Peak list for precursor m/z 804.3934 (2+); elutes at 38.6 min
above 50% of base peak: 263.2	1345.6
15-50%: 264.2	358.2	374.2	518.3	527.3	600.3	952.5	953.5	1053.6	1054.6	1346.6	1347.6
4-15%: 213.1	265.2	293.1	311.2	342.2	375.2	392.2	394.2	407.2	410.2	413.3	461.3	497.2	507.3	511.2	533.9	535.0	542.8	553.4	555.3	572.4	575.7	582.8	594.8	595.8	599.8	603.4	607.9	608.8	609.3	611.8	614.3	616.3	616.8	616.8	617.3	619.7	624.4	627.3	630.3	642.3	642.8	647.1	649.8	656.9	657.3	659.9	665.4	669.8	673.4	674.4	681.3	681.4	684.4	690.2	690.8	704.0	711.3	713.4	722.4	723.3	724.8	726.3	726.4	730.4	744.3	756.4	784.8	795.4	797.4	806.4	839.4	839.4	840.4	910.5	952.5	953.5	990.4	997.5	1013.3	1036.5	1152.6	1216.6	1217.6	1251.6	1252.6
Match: DIERPDLITYEPF
Conf.: 90%
Modified residues: none
Precursor mass error: -9.7 ppm
Cleavages seen: 8 of 12
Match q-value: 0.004
Protein match: Actin-binding LIM protein 1 (ABLIM1, O14639)
Assignments:
263.2  y2
358.2  b3
374.2  y3-H2O
392.2  y3
497.2  b4-NH3
527.3  b9²⁺
555.3  y4
616.8  y10-H2O²⁺
673.4  b11²⁺
726.3  b6
839.4  b7
952.5  b8
997.5  y8
1036.5  b9-NH3
1053.6  b9
1216.6  b10
1217.6  b10 isotope
1345.6  b11
1346.6  b11 isotope

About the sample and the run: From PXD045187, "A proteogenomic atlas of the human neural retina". The sample material stems from Homo sapiens. Recorded for this sample: material: neural retina; clinical group: healthy (no visual impairment). Digestion enzyme: chymotrypsin. MS instrument: timsTOF Pro 2. Low-resolution MS/MS; allow 0.5 m/z on fragment masses.